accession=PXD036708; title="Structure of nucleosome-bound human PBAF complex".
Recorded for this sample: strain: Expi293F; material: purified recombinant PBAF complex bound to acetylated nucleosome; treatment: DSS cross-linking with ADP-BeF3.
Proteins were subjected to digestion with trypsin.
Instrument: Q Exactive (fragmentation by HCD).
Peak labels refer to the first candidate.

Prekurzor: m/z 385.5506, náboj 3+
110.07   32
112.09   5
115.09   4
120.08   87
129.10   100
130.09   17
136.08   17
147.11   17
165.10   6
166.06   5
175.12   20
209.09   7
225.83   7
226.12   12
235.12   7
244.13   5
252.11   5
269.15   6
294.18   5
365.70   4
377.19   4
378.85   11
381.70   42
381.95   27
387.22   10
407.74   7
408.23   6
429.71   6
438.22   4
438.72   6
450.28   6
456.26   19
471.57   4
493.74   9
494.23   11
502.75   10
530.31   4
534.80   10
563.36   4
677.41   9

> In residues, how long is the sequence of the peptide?
Peptide length = 9 residues.

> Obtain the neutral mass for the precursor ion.
M = (m/z − 1.00728) × 3 = 1153.630 Da.

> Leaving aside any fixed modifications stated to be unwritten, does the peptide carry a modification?
No, nothing to report.

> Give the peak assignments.
imm. H: 110.07
imm. R-NH3: 112.09
imm. F: 120.08
y1: 175.12
b2-H2O: 226.12
b2: 244.13
y6^2: 407.74
y3: 450.28
y7^2: 456.26
y4: 563.36
y5: 677.41

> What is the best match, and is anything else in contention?
1) DKPHNIFKR (99%)

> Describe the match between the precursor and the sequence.
Calculation gives m/z 385.5525, hence an error of -4.9 ppm.

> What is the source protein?
DnaJ homolog subfamily B member 1 (DNAJB1, P25685), residues 241 to 249.

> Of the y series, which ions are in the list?
y1, y3, y4, y5, y6 and y7.